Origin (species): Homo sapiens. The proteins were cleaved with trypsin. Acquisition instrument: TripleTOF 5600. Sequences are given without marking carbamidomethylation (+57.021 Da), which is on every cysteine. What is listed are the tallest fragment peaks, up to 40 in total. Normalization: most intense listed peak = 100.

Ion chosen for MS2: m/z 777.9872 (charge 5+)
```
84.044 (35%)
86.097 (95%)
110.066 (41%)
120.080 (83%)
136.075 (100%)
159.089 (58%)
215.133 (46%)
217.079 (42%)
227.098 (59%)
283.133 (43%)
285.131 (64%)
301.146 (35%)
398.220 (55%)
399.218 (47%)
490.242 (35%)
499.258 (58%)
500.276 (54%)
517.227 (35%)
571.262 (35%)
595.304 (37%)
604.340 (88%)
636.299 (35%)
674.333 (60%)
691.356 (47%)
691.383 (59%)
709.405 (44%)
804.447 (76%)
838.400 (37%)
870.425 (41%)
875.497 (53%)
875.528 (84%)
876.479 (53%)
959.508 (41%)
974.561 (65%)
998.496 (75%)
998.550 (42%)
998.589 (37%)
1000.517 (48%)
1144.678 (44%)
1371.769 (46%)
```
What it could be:
- FHLTPLSYETLEFASGFASEQCPEGIVAISTNTLR, 0.90
Modified residues: only the fixed ones; Formula: C174H265N43O56S; Theoretical neutral mass: 3884.8931 Da; Mass error: +1.7 ppm; Cleavages seen: 12 of 34; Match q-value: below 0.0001; From protein: Splicing factor 3B subunit 3 (SF3B3, Q15393); Residues: 729-763; Species: Homo sapiens; Neutral mass: 3884.900 Da
What each peak is: 84.044 -> imm. E-H2O | 86.097 -> imm. L/I | 120.080 -> imm. F | 136.075 -> imm. Y | 285.131 -> b2 | 398.220 -> b3 | 499.258 -> b4 | 595.304 -> b10++ | 604.340 -> y5 | 691.383 -> y6 | 709.405 -> b6 | 804.447 -> y7 | 875.497 -> y8 | 959.508 -> b8 | 974.561 -> y9 | 1144.678 -> y11